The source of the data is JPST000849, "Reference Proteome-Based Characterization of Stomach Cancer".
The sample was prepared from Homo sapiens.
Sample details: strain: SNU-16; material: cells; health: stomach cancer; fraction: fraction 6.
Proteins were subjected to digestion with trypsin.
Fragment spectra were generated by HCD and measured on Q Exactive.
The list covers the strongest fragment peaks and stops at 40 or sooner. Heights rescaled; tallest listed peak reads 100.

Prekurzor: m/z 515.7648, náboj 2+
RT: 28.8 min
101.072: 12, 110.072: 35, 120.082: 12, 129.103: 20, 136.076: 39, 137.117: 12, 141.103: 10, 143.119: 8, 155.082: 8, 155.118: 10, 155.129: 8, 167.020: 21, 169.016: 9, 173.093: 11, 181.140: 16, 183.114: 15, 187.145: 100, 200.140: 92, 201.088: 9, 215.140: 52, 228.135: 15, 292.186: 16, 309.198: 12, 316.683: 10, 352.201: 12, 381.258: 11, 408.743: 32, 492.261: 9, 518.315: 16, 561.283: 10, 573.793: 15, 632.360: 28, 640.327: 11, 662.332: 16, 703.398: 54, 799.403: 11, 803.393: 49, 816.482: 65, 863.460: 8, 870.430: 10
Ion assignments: 110.072 [immonium H]; 120.082 [immonium F]; 136.076 [immonium Y]; 137.117 [y1-H2O+]; 155.129 [y1+]; 200.140 [a2+]; 228.135 [b2+]; 292.186 [y2+]; 640.327 [y5+]; 803.393 [y6+]
Best hit: NIYNSFHK[+8.0142], probability 60%